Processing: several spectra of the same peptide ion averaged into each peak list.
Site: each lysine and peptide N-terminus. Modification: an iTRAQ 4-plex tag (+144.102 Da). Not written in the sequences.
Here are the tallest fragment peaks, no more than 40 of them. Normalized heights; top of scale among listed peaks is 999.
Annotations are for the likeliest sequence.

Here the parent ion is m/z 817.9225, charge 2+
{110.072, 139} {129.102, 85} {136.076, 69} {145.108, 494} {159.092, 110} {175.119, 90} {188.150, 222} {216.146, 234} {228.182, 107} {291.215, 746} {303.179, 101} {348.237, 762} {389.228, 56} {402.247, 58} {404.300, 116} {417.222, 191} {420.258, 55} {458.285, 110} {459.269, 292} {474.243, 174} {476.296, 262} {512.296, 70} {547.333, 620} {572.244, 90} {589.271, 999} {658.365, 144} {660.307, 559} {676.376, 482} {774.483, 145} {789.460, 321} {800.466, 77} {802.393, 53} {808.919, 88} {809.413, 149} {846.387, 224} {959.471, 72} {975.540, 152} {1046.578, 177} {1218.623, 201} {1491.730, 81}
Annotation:
145.108	intact tag
159.092	imm(W)
188.150	a1
216.146	b1
291.215	y1
303.179	b2
348.237	y2
389.228	a3
417.222	b3
458.285	y3-H2O
459.269	y3-NH3
474.243	b4
476.296	y3
547.333	y4
572.244	b5-NH3
589.271	b5
658.365	y5-H2O
660.307	b6
676.376	y5
789.460	y6
808.919	precursor-H2O 2+
809.413	precursor-NH3 2+
846.387	b7
959.471	b8
975.540	y7
1046.578	y8
1218.623	y10
Interpretation: ASNGDAWIEAQGK, 99%
Mods: only the fixed ones; Chemical formula: C65[13C]6H111N19[15N]2O23; Calculated monoisotopic mass: 1633.8304 Da; Matched intensity: 88%; Backbone bonds with an ion: 12 of 12

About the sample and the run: Sample origin: Plasmodium falciparum. Fragment ions were generated by HCD.